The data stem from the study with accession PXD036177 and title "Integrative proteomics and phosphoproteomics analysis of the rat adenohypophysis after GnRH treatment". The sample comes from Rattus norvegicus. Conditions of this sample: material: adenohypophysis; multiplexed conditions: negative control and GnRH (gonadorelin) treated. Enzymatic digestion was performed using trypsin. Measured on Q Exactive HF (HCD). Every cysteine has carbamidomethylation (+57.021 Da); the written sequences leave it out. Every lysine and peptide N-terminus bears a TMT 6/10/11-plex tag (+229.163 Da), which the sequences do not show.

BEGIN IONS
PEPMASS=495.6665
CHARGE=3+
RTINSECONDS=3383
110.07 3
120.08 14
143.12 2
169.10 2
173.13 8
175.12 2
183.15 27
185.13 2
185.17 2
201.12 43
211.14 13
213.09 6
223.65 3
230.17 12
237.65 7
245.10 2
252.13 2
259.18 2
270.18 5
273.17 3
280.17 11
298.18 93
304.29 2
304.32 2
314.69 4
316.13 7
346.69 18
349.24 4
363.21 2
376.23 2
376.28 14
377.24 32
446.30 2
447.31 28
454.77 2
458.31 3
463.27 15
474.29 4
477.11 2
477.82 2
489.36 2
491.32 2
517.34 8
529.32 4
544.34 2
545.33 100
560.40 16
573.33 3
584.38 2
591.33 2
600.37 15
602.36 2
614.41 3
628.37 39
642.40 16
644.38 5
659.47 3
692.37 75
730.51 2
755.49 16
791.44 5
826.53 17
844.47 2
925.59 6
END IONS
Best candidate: LEGILAVLAK (secure)
Theoretical neutral mass: 1483.9743 Da | Precursor error: +2.2 ppm | Matched intensity: 18% | Cleavages seen: 7 of 9 | Protein: ATP-dependent RNA helicase (Ddx31, A6JTQ2) | Location: 519-528 | Taxon: Rattus norvegicus | Order not shown by the fragments: L1-G3
Ion assignments: 230.17 -> whole tag, 376.28 -> y1, 447.31 -> y2, 529.32 -> b3, 560.40 -> y3, 614.41 -> a4, 642.40 -> b4, 659.47 -> y4, 730.51 -> y5, 755.49 -> b5, 826.53 -> b6, 925.59 -> b7